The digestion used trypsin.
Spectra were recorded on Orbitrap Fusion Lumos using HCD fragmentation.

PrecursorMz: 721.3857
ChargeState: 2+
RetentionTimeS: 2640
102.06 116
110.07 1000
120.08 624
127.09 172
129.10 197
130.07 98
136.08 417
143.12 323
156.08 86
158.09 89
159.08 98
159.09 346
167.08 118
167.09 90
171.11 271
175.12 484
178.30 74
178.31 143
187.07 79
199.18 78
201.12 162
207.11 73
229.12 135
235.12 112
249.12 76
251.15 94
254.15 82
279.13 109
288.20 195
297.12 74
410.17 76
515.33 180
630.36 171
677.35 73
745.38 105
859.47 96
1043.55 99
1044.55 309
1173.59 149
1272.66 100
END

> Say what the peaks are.
175.12 y1 | 515.33 y4 | 630.36 y5 | 745.38 y6 | 1043.55 y9 | 171.11 b2 | 158.09 y1-NH3 | 677.35 y12-NH3 2+ | 143.12 a2 | 102.06 Imm-E

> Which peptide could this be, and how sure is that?
AVVEGQLDDLLNR
Match confidence: 0.98

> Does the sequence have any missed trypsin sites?
None were missed.